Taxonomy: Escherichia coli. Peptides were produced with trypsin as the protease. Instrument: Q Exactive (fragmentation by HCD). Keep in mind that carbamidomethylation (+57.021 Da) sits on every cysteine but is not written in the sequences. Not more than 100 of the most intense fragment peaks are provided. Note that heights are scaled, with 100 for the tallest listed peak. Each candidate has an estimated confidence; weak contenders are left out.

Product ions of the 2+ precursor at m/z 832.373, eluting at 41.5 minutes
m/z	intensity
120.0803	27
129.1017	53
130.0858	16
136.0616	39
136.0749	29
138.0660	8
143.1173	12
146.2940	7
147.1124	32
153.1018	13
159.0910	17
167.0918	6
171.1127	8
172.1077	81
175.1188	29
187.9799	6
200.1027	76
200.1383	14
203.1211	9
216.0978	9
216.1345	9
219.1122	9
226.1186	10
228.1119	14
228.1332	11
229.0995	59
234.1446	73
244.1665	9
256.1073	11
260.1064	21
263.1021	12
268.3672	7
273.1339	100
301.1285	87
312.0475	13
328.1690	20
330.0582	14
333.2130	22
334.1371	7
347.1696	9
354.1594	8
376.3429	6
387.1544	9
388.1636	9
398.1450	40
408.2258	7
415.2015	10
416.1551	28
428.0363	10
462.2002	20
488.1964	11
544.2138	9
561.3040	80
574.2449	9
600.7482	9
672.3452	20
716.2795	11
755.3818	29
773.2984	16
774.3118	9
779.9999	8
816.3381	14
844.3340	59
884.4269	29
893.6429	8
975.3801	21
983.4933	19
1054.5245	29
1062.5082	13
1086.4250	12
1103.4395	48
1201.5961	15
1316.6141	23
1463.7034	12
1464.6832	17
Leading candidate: HYDWNGAMQPMVSK [firm]
Mods: none; Chemical formula: C73H106N20O21S2; Intensity explained: 56%; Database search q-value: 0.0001; Observed mass: 1662.731 Da
Labelled peaks: 129.1017 [y1-H2O], 130.0858 [y1-NH3], 136.0749 [Imm-Y], 147.1124 [y1], 159.0910 [Imm-W], 216.1345 [y2-H2O], 226.1186 [internal-QP], 229.0995 [internal-PM], 234.1446 [y2], 260.1064 [internal-MQ], 273.1339 [a2], 301.1285 [b2], 328.1690 [internal-PMV], 333.2130 [y3], 388.1636 [a3], 398.1450 [b3-H2O], 415.2015 [internal-PMVS], 416.1551 [b3], 488.1964 [b8²⁺], 561.3040 [y5], 600.7482 [b10²⁺], 672.3452 [y6-NH3], 716.2795 [b5], 773.2984 [b6], 816.3381 [a7], 844.3340 [b7], 975.3801 [b8], 1062.5082 [y10], 1086.4250 [b9-NH3], 1103.4395 [b9]